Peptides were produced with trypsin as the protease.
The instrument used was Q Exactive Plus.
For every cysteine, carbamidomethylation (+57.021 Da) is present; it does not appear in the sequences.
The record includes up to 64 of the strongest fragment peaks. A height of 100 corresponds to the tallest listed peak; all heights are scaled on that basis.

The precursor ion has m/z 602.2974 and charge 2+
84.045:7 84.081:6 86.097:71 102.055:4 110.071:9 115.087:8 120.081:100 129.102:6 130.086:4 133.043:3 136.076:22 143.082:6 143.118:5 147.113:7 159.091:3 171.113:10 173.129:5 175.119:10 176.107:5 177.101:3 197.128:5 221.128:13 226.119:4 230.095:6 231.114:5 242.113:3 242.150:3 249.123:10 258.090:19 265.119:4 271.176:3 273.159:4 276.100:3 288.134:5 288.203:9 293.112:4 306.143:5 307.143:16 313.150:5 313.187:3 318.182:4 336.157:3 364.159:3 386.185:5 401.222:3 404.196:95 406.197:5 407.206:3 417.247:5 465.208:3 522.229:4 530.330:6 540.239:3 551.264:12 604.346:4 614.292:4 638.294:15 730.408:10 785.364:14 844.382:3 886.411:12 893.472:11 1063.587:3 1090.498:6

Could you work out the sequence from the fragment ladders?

The precursor m/z of 602.2974 at charge 2+ translates to a neutral mass of 1202.580 Da.

y ions read from the C-terminal end; the starting point is water plus a proton (19.018):
y1 147.113: +128.095 = K
y2 307.143: +160.030 = C(+57.02)
y3 404.196: +97.053 = P
y4 551.264: +147.068 = F
y5 638.294: +87.030 = S
y6 785.364: +147.070 = F
y7 886.411: +101.047 = T
y9 1090.498: +204.087 = tentatively F + G, order unknown
Final y -> MH+: 113.09 = L/I

b series, N-terminal residue first, counted from a proton (1.007):
b2 171.113: +170.106 = tentatively A + V, or G + L/I, order unknown
b3 318.182: +147.069 = F

Across the two ladders, b 171.113 to the complement of y 1090.498: 57.02 = G

Sequence matched: LGFTFSFPCK (theoretical mass 1202.579 Da). These steps cannot tell L from I.

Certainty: confident
Fragment annotation:
m/z 147.113: y1
m/z 307.143: y2
m/z 404.196: y3
m/z 551.264: y4
m/z 638.294: y5
m/z 785.364: y6
m/z 886.411: y7
m/z 1090.498: y9
m/z 171.113: b2
m/z 318.182: b3
m/z 129.102: y1-H2O
m/z 130.086: y1-NH3
m/z 386.185: y3-H2O
m/z 401.222: b4-H2O
m/z 143.118: a2
m/z 221.128: internal-FT-CO
m/z 230.095: internal-PC-CO
m/z 231.114: internal-FT-H2O
m/z 249.123: internal-FT
m/z 258.090: internal-PC
m/z 288.134: internal-GFT-H2O
m/z 306.143: internal-GFT
m/z 336.157: internal-TFS
m/z 84.081: immonium K-NH3
m/z 86.097: immonium L/I
m/z 120.081: immonium F
m/z 133.043: immonium C(cam)